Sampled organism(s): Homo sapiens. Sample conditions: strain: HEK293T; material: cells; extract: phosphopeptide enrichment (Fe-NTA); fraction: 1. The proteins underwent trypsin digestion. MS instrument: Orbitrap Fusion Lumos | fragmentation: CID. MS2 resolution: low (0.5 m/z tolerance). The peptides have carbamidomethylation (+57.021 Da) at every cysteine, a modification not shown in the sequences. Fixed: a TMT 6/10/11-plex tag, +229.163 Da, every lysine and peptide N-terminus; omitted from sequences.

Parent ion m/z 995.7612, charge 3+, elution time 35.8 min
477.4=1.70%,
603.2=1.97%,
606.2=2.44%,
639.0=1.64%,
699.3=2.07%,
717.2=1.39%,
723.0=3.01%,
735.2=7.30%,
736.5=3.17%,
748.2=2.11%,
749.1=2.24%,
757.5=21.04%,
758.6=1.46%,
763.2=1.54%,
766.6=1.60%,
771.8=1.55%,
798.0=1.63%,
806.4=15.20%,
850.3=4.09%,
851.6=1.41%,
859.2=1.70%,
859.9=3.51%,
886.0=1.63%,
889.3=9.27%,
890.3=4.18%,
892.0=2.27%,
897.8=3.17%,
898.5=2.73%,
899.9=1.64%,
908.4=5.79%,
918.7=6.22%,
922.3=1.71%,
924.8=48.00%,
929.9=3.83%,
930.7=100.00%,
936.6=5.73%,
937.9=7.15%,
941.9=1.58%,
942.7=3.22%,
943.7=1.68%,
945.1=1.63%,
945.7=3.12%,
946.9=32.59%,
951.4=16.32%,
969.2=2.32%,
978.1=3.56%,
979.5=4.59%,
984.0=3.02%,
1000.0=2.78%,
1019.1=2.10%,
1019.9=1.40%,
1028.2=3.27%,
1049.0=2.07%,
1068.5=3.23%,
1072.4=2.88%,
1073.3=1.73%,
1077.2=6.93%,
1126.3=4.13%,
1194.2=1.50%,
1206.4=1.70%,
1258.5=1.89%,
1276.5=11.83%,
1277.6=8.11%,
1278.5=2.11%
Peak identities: y4 (735.2), y5 +D (850.3), y6 +E (979.5), y9 +PSL (1276.5), y13^2 (908.4), y15^2 +NS[Phospho] (1049.0), b6 (889.3), b14^2 (946.9), b16^2 +LE (1068.5), y15-H3PO4^2 (1000.0), b8-H3PO4 (1072.4), b11-H3PO4^2 (723.0), b12-H3PO4^2 (806.4), b14-H3PO4^2 (898.5), b6 isotope (890.3), b8-H3PO4 isotope (1073.3), y9 isotope (1277.6)
Possible identities: {"NSSQQDNS[Phospho]SRES[Phospho]PSLEDEETK": "75%", "NSSQQDNSS[Phospho]RES[Phospho]PSLEDEETK": "15%"}
Protein: Remodeling and spacing factor 1 (RSF1, Q96T23)
Species: Homo sapiens